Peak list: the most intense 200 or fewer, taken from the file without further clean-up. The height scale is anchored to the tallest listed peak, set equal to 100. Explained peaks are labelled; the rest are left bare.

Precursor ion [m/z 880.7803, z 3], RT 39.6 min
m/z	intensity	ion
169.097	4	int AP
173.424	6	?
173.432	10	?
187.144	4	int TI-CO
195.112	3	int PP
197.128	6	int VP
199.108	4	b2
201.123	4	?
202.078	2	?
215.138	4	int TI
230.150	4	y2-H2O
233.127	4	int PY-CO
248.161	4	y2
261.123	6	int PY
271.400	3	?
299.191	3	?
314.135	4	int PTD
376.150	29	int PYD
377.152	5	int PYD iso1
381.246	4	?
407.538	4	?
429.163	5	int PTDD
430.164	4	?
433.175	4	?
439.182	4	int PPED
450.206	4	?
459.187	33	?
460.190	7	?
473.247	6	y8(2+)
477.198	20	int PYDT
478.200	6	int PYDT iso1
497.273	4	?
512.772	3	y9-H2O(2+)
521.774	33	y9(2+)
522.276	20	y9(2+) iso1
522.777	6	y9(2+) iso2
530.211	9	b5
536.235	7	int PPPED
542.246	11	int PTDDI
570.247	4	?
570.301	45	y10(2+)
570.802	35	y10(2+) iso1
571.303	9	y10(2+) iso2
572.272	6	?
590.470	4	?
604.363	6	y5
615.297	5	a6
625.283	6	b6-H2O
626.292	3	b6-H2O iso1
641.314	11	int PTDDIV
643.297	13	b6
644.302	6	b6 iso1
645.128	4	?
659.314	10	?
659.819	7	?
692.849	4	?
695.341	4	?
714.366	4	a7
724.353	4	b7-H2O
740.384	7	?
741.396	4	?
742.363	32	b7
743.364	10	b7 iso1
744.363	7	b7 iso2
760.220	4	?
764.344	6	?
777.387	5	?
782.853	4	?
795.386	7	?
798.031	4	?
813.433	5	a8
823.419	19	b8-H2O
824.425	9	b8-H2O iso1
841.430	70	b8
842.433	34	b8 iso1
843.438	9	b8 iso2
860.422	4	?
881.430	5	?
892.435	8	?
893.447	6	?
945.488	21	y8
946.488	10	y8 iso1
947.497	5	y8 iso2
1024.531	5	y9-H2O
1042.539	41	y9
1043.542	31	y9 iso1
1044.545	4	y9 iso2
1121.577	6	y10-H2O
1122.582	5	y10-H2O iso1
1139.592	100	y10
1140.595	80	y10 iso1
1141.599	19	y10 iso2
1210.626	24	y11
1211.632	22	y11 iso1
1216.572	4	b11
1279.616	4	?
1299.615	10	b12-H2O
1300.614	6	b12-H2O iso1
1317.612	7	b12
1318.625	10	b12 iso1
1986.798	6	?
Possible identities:
1. TPTDDIVVPYDTIAPPPEDEVKTK (secure, 98%)
Modified residues: none; Molecular formula: C118H186N26O42; Precursor error: -1.0 ppm; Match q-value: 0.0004; From protein: UTP--glucose-1-phosphate uridylyltransferase (BVRB_4g096640, A0A0J8BDJ4); Taxon: Beta vulgaris; Neutral mass: 2639.319 Da

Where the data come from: Proteolysis was carried out with trypsin. The mass spectrometer used was Orbitrap Fusion, with HCD as the fragmentation method.